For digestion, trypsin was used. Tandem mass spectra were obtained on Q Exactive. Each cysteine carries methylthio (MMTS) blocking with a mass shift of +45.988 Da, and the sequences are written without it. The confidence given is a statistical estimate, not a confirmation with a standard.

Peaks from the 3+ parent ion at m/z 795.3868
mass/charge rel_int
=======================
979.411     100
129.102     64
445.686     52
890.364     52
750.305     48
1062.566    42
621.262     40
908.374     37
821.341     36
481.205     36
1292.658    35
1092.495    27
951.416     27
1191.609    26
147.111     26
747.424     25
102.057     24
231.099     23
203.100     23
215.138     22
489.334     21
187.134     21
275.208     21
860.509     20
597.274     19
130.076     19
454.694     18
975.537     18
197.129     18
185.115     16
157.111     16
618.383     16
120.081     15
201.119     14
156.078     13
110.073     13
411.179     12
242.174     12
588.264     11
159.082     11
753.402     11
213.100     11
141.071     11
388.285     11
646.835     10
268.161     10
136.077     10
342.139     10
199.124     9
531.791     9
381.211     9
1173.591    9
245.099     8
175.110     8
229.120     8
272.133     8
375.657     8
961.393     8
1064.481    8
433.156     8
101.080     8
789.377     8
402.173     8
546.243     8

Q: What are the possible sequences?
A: RDFSDEASALTESDIEETLKK - 99%

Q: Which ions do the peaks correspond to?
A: 147.111 = y1; 275.208 = y2; 489.334 = y4; 618.383 = y5; 747.424 = y6; 860.509 = y7; 975.537 = y8; 1062.566 = y9; 531.791 = y9²⁺; 1191.609 = y10; 1292.658 = y11; 646.835 = y11²⁺; 272.133 = b2; 621.262 = b5; 750.305 = b6; 375.657 = b6²⁺; 821.341 = b7; 411.179 = b7²⁺; 908.374 = b8; 454.694 = b8²⁺; 979.411 = b9; 1092.495 = b10; 597.274 = b11²⁺; 129.102 = y1-H2O; 1173.591 = y10-H2O; 402.173 = b3-NH3; 890.364 = b8-H2O; 445.686 = b8-H2O²⁺; 961.393 = b9-H2O; 481.205 = b9-H2O²⁺; 588.264 = b11-H2O²⁺; 951.416 = a9; 789.377 = parent-H2O³⁺; 197.129 = internal LT-H2O; 215.138 = internal LT; 229.120 = internal DI; 231.099 = internal TE; 433.156 = internal TESD; 120.081 = imm. F

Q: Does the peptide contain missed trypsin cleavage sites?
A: 2 left uncut: after R1 and K20.